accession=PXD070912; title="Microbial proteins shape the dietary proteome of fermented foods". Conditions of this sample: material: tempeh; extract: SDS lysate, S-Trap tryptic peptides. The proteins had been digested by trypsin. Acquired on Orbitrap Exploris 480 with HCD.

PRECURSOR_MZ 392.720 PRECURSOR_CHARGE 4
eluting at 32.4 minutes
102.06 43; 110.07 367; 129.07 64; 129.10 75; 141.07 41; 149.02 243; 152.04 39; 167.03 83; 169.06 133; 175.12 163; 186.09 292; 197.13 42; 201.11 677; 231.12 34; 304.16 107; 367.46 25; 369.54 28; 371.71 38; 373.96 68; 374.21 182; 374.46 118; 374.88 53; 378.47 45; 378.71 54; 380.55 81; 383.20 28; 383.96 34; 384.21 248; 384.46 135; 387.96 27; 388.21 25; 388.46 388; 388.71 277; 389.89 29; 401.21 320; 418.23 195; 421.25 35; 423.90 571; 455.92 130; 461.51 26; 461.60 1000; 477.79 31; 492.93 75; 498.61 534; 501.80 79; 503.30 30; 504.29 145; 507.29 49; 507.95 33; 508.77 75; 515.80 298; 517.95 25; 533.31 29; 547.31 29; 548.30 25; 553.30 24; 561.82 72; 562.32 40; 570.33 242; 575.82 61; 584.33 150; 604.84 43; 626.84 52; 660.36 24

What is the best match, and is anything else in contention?
1. GQIPRPRPQHPER (0.99)

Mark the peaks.
175.12 is y_1 +R, 304.16 is y_2 +E, 401.21 is y_3 +P, 201.11 is y_3++, 508.77 is y_8++, 423.90 is y_10+++ +PR, 461.60 is y_11+++ +I, 504.29 is y_12+++ +Q, 378.47 is y_12++++, 186.09 is b_2 +GQ, 515.80 is b_9++, 584.33 is b_10++ +H, 389.89 is b_10+++, 383.20 is y_3-H2O, 626.84 is y_10-NH3++, 169.06 is b_2-NH3, 507.29 is b_9-NH3++, 575.82 is b_10-NH3++, 388.46 is p-NH3++++, 102.06 is Imm-E, 110.07 is Imm-H, 378.71 is y_12++++ isotope, 388.71 is p-NH3++++ isotope